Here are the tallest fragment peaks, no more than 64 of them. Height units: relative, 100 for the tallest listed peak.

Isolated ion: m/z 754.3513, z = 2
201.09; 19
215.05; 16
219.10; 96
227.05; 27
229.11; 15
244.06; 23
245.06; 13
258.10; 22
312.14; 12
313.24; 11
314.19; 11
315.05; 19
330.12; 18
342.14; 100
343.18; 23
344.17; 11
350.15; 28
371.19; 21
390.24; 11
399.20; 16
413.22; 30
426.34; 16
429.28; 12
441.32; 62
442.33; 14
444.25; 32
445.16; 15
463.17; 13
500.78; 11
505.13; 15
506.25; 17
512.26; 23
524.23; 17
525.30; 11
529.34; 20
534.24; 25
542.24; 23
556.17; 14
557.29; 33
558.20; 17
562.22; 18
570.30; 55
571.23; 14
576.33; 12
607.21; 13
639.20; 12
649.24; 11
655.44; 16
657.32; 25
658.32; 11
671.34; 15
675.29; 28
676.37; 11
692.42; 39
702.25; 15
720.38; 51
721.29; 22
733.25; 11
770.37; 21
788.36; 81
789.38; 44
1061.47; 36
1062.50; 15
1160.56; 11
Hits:
* WGAELYPEDVESL (99%)
Formula: C69H98N14O24 | Calculated mass: 1506.6878 Da | Mass error: +0.1 ppm | Intensity explained: 37% | Backbone bonds with an ion: 9 of 12 | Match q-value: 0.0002 | Precursor neutral mass: 1506.688 Da | Peptide ends: one end was not made by the enzyme | Order not fixed by the main ion series: W1-G2, P7-E8, S12-L13
Peak identities: y2-H2O at 201.09, y2 at 219.10, b2 at 244.06, b3 at 315.05, y4-H2O at 429.28, b4 at 444.25, a5 at 529.34, b5 at 557.29, y5 at 562.22, b6-H2O at 702.25, b6 at 720.38, b6 M+1 at 721.29, y7-H2O at 770.37, y7 at 788.36, y7 M+1 at 789.38, b9 at 1061.47, b9 M+1 at 1062.50, b10 at 1160.56

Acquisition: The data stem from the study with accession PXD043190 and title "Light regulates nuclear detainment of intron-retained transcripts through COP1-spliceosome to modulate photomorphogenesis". This one is from Arabidopsis thaliana. Conditions of this sample: genotype: DCS6 overexpression (YFP tag); treatment: immunoprecipitation bait DCS6 (YFP tag). The protease used was trypsin. The instrument was Orbitrap Fusion, and the fragmentation method was HCD. Fragments were measured at unit resolution, so match them within 0.5 m/z.